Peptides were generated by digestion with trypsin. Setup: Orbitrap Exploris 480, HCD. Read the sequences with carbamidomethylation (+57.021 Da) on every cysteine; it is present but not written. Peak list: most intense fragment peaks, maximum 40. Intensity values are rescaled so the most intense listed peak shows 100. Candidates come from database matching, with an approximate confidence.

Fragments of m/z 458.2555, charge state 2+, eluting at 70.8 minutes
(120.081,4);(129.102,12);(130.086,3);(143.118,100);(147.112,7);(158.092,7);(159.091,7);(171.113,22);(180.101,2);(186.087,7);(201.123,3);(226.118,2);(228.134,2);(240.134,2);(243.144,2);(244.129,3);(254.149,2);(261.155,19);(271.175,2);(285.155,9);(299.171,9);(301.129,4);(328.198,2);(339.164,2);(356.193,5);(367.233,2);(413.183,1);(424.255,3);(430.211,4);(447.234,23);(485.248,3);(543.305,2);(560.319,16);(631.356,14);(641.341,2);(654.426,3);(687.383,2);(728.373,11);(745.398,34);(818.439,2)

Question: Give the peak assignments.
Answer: 129.102 y1-H2O; 130.086 y1-NH3; 143.118 a2; 147.112 y1; 158.092 int(NA-CO); 159.091 immonium W; 171.113 b2; 186.087 int(NA); 228.134 int(LN); 243.144 y2-H2O; 244.129 y2-NH3; 261.155 y2; 285.155 b3; 299.171 int(LNA); 301.129 int(WN); 328.198 a4; 339.164 b4-NH3; 356.193 b4; 430.211 y3-NH3; 447.234 y3; 485.248 int(NALW); 560.319 y4; 631.356 y5; 728.373 y6-NH3; 745.398 y6

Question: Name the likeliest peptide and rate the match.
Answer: GLNALWNK (0.99)

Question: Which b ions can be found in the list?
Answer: b2, b3 and b4.

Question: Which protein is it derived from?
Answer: General L-amino acid-binding periplasmic protein AapJ (aapJ, Q52812, Rhizobium johnstonii), residues 324 to 331; the same sequence is also encoded elsewhere (other genes: 10).

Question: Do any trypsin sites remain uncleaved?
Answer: No site was missed.

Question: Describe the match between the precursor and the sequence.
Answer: Calculated m/z: 458.2560; error: -1.0 ppm.